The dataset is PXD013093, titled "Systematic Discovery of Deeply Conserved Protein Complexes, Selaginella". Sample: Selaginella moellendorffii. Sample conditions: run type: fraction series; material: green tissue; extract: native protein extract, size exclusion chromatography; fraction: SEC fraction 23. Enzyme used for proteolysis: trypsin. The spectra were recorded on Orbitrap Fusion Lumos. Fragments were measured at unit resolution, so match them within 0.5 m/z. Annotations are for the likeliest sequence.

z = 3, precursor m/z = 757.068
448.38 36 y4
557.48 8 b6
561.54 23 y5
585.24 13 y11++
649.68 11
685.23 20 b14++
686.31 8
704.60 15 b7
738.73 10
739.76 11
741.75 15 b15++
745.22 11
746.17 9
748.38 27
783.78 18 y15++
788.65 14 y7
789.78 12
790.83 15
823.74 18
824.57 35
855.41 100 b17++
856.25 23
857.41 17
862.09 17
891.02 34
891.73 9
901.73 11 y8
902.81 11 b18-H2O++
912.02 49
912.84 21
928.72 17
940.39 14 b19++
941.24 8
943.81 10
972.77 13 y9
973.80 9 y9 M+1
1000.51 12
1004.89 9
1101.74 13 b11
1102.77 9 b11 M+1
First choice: IASGEVFGPDQPVALNLLGSER
Confidence: 90%
Modified residues: none
Formula: C100H161N27O33
Monoisotopic mass: 2268.1750 Da
Matched intensity: 47%
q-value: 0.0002
Neutral mass: 2268.182 Da